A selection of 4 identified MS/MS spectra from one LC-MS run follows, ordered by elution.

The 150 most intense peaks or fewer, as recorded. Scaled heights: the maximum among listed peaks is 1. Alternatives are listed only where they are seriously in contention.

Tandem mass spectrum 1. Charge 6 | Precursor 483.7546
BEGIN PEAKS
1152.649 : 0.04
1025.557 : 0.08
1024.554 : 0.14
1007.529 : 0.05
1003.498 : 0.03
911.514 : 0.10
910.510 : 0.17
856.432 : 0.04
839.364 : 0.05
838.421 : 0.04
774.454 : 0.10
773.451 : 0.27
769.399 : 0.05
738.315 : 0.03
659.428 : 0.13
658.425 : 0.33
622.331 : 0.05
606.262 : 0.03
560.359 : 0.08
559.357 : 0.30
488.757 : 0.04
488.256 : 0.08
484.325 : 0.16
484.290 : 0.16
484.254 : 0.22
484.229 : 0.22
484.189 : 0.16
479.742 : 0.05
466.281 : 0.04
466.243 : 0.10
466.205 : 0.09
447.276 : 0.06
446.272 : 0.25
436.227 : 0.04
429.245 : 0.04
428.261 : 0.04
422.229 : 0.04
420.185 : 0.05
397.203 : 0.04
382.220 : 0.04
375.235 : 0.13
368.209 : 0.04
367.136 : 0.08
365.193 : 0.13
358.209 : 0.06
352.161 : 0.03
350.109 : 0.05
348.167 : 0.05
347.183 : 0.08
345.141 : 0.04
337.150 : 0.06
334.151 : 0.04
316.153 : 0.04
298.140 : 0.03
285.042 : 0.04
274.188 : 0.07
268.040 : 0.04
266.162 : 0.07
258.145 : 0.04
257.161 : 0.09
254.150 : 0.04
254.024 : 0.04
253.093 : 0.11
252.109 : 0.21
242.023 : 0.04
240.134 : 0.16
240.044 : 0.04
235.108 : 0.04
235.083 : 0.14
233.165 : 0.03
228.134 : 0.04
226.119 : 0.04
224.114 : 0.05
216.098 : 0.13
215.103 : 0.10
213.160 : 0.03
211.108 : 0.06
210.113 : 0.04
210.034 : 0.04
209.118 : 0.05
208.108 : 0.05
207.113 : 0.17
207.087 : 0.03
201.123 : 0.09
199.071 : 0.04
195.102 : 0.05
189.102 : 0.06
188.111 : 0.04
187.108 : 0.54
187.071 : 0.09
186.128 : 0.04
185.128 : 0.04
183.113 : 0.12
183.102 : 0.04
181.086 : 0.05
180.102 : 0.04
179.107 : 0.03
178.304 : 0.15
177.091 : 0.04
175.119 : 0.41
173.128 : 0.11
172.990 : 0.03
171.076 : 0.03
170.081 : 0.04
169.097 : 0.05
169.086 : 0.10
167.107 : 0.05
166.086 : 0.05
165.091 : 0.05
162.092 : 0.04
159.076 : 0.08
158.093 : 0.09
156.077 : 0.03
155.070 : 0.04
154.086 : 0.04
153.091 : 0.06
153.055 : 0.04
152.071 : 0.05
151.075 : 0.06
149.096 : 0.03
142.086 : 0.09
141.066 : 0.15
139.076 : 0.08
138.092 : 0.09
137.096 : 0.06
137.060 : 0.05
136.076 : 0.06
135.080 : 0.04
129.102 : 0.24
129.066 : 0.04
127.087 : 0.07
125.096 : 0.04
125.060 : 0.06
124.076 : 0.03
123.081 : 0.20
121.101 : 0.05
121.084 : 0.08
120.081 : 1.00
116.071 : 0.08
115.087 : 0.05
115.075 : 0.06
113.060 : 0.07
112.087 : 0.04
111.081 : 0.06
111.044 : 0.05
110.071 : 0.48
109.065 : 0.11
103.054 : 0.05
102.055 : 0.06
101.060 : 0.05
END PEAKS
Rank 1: LNHKEFSFIADVTNEKNHDVLATVR - near certain
Mods: none; Bonds covered: 16 of 24; Precursor neutral mass: 2896.484 Da
Labelled peaks:
m/z 175.119: y1+
m/z 274.188: y2+
m/z 375.235: y3+
m/z 446.272: y4+
m/z 559.357: y5+
m/z 658.425: y6+
m/z 773.451: y7+
m/z 910.510: y8+
m/z 1024.554: y9+
m/z 1152.649: y10+
m/z 228.134: b2+
m/z 365.193: b3+
m/z 183.102: b3++
m/z 622.331: b5+
m/z 769.399: b6+
m/z 856.432: b7+
m/z 1003.498: b8+
m/z 158.093: y1-NH3+
m/z 257.161: y2-NH3+
m/z 358.209: y3-NH3+
m/z 428.261: y4-H2O+
m/z 429.245: y4-NH3+
m/z 1007.529: y9-NH3+
m/z 211.108: b2-NH3+
m/z 347.183: b3-H2O+
m/z 348.167: b3-NH3+
m/z 838.421: b7-H2O+
m/z 159.076: internal AD-CO
m/z 173.128: internal VT-CO
m/z 183.113: internal VT-H2O
m/z 185.128: internal IA
m/z 187.071: internal AD
m/z 187.108: internal DV-CO
m/z 201.123: internal VT
m/z 207.113: internal FS-CO
m/z 213.160: internal VL
m/z 215.103: internal DV
m/z 216.098: internal TN
m/z 224.114: internal NH-CO
m/z 235.108: internal FS
m/z 240.134: internal KE-H2O
m/z 252.109: internal NH
m/z 253.093: internal HD
m/z 258.145: internal KE
m/z 266.162: internal HK
m/z 298.140: internal DVT-H2O
m/z 316.153: internal DVT
m/z 345.141: internal TNE
m/z 352.161: internal HDV
m/z 367.136: internal NHD
m/z 466.205: internal NHDV
m/z 102.055: imm. E
m/z 110.071: imm. H
m/z 112.087: imm. R-NH3
m/z 120.081: imm. F
m/z 121.084: imm. F isotope
m/z 188.111: internal DV-CO isotope
m/z 447.276: y4+ isotope
m/z 560.359: y5+ isotope
m/z 659.428: y6+ isotope
m/z 774.454: y7+ isotope
m/z 911.514: y8+ isotope
m/z 1025.557: y9+ isotope

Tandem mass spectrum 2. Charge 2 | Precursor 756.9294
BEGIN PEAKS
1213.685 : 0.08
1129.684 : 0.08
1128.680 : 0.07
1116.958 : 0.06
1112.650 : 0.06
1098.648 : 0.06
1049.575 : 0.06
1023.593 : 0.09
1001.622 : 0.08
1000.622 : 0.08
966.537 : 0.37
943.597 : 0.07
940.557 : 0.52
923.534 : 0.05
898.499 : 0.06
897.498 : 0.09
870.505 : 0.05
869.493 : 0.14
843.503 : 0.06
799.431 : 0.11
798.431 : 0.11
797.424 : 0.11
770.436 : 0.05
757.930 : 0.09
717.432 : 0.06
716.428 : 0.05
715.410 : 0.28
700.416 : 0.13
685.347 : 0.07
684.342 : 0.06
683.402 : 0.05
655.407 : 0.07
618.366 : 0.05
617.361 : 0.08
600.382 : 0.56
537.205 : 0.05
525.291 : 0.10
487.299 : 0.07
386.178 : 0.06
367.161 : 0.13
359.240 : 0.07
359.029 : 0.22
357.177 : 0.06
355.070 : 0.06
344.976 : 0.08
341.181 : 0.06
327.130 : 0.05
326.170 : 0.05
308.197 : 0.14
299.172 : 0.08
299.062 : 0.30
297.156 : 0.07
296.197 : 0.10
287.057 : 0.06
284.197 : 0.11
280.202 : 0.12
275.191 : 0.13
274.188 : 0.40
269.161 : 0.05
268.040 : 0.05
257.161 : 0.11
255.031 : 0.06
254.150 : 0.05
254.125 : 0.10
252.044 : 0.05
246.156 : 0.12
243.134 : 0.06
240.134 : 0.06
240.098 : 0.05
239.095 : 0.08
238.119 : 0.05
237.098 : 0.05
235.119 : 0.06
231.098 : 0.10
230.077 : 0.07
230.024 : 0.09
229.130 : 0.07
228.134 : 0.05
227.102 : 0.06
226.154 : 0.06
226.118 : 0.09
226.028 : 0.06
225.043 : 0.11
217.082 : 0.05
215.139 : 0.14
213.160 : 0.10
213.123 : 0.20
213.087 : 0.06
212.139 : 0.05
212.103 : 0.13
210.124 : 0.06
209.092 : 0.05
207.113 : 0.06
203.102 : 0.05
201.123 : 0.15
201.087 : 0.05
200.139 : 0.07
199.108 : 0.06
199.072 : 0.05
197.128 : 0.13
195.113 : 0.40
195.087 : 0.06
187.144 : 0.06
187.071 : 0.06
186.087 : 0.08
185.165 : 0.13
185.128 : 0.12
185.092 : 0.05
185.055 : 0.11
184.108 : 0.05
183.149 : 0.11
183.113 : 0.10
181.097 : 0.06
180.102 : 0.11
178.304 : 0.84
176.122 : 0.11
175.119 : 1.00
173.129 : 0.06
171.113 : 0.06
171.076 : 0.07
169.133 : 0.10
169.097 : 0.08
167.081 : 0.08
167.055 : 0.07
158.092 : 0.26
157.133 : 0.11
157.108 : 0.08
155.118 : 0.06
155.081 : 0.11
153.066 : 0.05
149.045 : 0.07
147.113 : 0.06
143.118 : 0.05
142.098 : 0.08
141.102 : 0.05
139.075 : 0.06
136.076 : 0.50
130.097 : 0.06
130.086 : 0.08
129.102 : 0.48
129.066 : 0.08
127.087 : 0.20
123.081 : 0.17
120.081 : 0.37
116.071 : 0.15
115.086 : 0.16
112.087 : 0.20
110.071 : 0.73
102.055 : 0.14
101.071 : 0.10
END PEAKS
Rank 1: DNRQGLLVITEVR - very likely
Mods: none; Bonds covered: 7 of 12; Precursor neutral mass: 1511.844 Da
Labelled peaks:
m/z 175.119: y1+
m/z 274.188: y2+
m/z 617.361: y5+
m/z 716.428: y6+
m/z 230.077: b2+
m/z 386.178: b3+
m/z 684.342: b6+
m/z 797.424: b7+
m/z 157.108: y1-H2O+
m/z 158.092: y1-NH3+
m/z 257.161: y2-NH3+
m/z 101.071: imm. Q
m/z 102.055: imm. E
m/z 112.087: imm. R-NH3
m/z 176.122: y1+ isotope
m/z 275.191: y2+ isotope
m/z 618.366: y5+ isotope
m/z 798.431: b7+ isotope
m/z 799.431: b7+ 2nd isotope

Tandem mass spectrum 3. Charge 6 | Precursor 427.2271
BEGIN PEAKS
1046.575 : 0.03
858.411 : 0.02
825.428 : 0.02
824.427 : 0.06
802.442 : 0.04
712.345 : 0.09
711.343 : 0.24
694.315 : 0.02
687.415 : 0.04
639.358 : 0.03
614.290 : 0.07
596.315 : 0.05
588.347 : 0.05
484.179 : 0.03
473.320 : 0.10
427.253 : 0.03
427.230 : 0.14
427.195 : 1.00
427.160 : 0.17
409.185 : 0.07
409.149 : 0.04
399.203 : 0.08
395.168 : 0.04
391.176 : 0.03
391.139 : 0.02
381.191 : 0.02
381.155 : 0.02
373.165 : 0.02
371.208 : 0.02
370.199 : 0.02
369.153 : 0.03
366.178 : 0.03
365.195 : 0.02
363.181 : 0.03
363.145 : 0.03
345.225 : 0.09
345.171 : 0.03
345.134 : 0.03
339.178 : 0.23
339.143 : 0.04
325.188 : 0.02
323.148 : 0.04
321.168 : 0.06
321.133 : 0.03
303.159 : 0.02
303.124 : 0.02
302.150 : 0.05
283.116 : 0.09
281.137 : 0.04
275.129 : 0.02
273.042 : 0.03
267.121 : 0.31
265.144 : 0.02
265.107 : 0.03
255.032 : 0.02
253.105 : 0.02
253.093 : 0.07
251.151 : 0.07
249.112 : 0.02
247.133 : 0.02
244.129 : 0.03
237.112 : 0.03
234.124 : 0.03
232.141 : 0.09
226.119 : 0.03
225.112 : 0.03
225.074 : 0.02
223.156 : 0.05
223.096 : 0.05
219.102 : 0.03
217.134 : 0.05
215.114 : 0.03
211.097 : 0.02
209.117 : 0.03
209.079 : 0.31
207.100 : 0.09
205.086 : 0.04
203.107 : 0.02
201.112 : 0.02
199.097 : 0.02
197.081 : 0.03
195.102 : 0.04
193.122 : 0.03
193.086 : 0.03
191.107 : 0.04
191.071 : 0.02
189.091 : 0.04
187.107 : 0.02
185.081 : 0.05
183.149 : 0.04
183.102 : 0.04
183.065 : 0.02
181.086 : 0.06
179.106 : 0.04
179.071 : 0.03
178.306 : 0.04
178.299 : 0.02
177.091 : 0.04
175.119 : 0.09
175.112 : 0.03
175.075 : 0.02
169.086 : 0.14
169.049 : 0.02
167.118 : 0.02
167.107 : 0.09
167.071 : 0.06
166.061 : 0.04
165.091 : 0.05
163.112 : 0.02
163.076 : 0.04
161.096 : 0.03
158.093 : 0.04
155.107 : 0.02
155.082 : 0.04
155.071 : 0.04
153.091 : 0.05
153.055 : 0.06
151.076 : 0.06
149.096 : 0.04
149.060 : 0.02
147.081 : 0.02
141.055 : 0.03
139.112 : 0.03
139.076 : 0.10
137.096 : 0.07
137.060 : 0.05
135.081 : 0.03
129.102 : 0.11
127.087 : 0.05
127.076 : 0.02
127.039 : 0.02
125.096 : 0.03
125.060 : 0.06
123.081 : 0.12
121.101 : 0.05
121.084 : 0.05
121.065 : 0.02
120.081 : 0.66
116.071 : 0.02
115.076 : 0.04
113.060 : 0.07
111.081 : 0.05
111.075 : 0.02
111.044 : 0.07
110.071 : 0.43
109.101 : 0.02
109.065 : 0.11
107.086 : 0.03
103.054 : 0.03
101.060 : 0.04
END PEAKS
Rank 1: FGPPFPIRNDDIHLHDVDKIGR - very likely
Mods: none; Bonds covered: 9 of 21; Precursor neutral mass: 2557.319 Da
Labelled peaks:
m/z 175.119: y1+
m/z 232.141: y2+
m/z 345.225: y3+
m/z 473.320: y4+
m/z 588.347: y5+
m/z 687.415: y6+
m/z 802.442: y7+
m/z 302.150: b3+
m/z 399.203: b4+
m/z 158.093: y1-NH3+
m/z 215.114: y2-NH3+
m/z 381.191: b4-H2O+
m/z 371.208: a4+
m/z 427.230: prec^6
m/z 366.178: internal DIH
m/z 596.315: internal PIRND
m/z 711.343: internal PIRNDD
m/z 110.071: imm. H
m/z 120.081: imm. F
m/z 111.075: imm. H isotope
m/z 121.084: imm. F isotope
m/z 712.345: internal PIRNDD isotope

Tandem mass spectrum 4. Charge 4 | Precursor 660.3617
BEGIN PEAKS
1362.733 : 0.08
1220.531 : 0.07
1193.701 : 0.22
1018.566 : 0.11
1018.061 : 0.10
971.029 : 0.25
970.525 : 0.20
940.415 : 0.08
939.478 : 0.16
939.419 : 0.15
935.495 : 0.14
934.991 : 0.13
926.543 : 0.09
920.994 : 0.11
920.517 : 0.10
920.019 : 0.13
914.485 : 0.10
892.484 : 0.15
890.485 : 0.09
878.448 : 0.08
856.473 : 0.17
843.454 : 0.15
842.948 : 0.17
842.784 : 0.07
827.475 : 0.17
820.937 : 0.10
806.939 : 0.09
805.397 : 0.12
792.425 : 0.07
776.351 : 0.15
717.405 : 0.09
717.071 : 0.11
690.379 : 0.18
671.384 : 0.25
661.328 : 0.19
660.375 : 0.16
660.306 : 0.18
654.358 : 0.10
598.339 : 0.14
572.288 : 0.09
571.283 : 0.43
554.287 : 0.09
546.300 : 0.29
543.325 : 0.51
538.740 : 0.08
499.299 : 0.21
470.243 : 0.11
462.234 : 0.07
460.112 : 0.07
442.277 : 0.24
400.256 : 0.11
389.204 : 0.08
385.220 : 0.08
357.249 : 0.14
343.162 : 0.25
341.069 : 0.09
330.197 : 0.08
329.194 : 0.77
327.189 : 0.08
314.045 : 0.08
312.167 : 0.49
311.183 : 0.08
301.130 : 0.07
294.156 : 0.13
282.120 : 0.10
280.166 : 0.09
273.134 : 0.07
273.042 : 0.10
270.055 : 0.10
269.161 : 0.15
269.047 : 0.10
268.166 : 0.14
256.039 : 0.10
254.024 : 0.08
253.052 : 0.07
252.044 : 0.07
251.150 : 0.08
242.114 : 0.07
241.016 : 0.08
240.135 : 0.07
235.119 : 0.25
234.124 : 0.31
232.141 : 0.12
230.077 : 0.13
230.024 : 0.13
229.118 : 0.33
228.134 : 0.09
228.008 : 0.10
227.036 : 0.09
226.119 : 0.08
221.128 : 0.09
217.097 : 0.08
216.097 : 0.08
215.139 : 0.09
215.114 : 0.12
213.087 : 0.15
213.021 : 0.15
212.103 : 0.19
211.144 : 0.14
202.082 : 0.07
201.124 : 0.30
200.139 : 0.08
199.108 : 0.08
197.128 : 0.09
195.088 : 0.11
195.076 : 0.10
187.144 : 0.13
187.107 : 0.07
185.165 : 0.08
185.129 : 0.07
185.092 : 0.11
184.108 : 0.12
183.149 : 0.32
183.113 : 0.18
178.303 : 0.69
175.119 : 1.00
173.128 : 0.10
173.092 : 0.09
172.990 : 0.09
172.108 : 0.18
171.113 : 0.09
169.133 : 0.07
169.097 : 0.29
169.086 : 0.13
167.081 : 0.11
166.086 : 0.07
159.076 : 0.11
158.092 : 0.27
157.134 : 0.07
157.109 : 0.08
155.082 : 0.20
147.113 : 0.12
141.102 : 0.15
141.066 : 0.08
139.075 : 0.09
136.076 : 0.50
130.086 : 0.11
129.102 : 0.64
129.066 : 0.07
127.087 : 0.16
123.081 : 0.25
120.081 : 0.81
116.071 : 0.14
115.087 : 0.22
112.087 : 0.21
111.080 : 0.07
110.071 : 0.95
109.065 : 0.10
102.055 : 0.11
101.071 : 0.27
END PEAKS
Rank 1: LDNFPGRGPSFTRPAVVGVQTLPGR - near certain
Mods: none; Bonds covered: 14 of 24; Precursor neutral mass: 2637.418 Da
Labelled peaks:
m/z 175.119: y1+
m/z 232.141: y2+
m/z 329.194: y3+
m/z 442.277: y4+
m/z 543.325: y5+
m/z 671.384: y6+
m/z 827.475: y8+
m/z 926.543: y9+
m/z 1193.701: y12+
m/z 920.019: y18++
m/z 717.071: y21+++
m/z 229.118: b2+
m/z 343.162: b3+
m/z 934.991: b18++
m/z 157.109: y1-H2O+
m/z 158.092: y1-NH3+
m/z 215.114: y2-NH3+
m/z 311.183: y3-H2O+
m/z 312.167: y3-NH3+
m/z 654.358: y6-NH3+
m/z 327.189: y6-H2O++
m/z 1018.061: y20-NH3++
m/z 201.124: a2+
m/z 242.114: internal GPS
m/z 268.166: internal PAV
m/z 101.071: imm. Q
m/z 112.087: imm. R-NH3
m/z 120.081: imm. F
m/z 330.197: y3+ isotope
m/z 717.405: y21+++ isotope
m/z 920.517: y18++ isotope
m/z 935.495: b18++ isotope
m/z 1018.566: y20-NH3++ isotope

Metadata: Source species: Scylla paramamosain. Protease for the digest: trypsin. Acquired on Orbitrap Fusion Lumos with HCD.